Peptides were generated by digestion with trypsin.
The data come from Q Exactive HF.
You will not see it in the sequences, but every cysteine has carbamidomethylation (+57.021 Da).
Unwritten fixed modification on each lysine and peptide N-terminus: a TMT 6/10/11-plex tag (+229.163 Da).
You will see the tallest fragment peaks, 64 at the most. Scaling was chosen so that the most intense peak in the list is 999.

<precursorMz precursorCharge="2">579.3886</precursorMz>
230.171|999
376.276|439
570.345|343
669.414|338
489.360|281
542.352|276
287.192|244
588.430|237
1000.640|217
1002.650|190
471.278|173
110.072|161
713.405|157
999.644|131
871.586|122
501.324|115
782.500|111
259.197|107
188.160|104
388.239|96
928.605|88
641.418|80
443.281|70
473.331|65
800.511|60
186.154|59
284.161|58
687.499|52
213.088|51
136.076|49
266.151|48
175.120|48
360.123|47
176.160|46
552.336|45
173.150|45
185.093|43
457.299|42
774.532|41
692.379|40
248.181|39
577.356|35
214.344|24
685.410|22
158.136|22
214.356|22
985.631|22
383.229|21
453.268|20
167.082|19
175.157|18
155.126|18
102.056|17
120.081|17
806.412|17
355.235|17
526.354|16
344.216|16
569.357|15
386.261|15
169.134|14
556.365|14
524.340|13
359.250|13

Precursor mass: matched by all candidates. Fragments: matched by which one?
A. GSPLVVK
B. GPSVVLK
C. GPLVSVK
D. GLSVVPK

Best fit: B

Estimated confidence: near certain, 99%
Interpreted peaks: 167.08 internal PS-18, 185.09 internal PS, 230.17 tag ion, 259.20 a1, 266.15 internal PSV-18, 284.16 internal PSV, 287.19 b1, 359.25 y1-17, 376.28 y1, 383.23 internal PSVV, 443.28 a3, 453.27 b3-18, 471.28 b3, 489.36 y2, 542.35 a4, 552.34 b4-18, 570.35 b4, 588.43 y3, 641.42 a5, 669.41 b5, 687.50 y4, 774.53 y5, 782.50 b6, 871.59 y6